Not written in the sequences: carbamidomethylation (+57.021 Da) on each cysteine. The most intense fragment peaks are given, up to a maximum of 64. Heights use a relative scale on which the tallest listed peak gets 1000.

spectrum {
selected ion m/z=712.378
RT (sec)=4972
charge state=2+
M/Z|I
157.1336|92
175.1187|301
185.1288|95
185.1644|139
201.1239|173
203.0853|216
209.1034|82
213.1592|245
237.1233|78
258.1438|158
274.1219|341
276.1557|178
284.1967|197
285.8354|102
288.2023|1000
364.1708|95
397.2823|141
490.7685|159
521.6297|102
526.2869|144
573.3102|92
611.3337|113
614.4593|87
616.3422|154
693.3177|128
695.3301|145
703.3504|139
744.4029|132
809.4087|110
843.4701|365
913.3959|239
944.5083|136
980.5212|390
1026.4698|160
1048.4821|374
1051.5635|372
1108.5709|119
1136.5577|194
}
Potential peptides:
1. AMAVAHNIVNDIR (confident, 99%)
Modifications: none | Chemical formula: C60H102N20O18S | Calculated monoisotopic mass: 1422.7402 Da | Matched intensity: 58% | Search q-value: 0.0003 | Protein: Sulfide-quinone reductase (sqr, O67931) | Position in protein: 321-333 | Protein's organism: Aquifex aeolicus | Observed mass: 1422.741 Da | Specificity: one end was not made by the enzyme | Order not fixed by the main ion series: A1-M2, V9-D11
Annotated peaks: 175.1187 = y1; 185.1644 = internal IV-CO; 203.0853 = b2; 209.1034 = internal AH; 213.1592 = internal IV; 274.1219 = b3; 288.2023 = y2; 490.7685 = y8++; 526.2869 = y9++; 611.3337 = y11++; 616.3422 = y5; 695.3301 = b7; 843.4701 = y7; 980.5212 = y8; 1051.5635 = y9; 1136.5577 = b11

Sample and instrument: Taxonomy: Aquifex aeolicus. Recorded for this sample: strain: VF5; material: cells; medium: SME mineral medium with thiosulfate under H2/CO2; time: late exponential phase; extract: total protein extract (5% SDS), S-Trap digestion. The sample was digested using trypsin. For these measurements the instrument was Q Exactive and fragmentation was done by HCD.